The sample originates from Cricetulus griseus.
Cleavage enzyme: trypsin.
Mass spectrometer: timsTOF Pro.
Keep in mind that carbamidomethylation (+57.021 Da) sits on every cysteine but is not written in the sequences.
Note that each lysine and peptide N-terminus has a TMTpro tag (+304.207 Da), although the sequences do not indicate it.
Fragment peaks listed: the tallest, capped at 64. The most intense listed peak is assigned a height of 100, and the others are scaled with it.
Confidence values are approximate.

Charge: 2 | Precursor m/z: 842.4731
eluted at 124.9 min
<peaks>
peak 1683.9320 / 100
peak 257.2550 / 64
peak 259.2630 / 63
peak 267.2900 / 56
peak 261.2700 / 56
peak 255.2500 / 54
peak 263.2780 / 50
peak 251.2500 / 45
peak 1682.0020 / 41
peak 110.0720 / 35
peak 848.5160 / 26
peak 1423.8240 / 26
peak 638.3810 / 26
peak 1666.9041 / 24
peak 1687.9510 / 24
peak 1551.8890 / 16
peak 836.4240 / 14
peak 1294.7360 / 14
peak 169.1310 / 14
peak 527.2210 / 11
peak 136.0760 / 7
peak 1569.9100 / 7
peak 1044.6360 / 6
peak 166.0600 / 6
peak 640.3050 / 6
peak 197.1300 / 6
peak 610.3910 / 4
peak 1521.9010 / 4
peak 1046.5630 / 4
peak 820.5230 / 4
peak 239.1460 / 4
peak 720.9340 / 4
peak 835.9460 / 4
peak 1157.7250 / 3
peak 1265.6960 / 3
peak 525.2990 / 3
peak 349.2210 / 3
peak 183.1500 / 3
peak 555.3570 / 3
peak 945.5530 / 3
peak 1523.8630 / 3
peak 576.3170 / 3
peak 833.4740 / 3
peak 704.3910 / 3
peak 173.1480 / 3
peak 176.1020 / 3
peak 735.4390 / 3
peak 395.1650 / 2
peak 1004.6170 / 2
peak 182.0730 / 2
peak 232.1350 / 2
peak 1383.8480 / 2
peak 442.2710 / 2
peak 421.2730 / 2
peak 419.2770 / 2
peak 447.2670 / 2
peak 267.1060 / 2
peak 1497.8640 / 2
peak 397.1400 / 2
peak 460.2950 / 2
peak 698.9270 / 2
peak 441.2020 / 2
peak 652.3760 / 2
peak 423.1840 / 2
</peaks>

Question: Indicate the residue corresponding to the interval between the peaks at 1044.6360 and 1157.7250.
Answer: The separation is 113.0890, consistent with leucine or isoleucine (L/I) at residue mass 113.0841.

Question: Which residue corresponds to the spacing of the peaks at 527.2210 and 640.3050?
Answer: A residue mass of 113.0841, that of leucine or isoleucine (L/I), matches the observed gap of 113.0840.

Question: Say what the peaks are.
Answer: 527.2210 (y4); 640.3050 (y5 +I); 836.4240 (y7 +PV); 1046.5630 (y9 +PI); 525.2990 (b2 +GY); 638.3810 (b3 +I); 735.4390 (b4 +P); 848.5160 (b5 +I); 1044.6360 (b7 +PV); 1157.7250 (b8 +I); 1423.8240 (b10 +HE); 1551.8890 (b11 +Q); 610.3910 (a3); 820.5230 (a5); 833.4740 (precursor-H2O++); 1683.9320 (precursor); 395.1650 (int. HEQ); 576.3170 (int. PVIHE); 110.0720 (immonium H); 136.0760 (immonium Y)

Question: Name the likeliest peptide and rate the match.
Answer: {"GYIPIPVIHEQN": "99%"}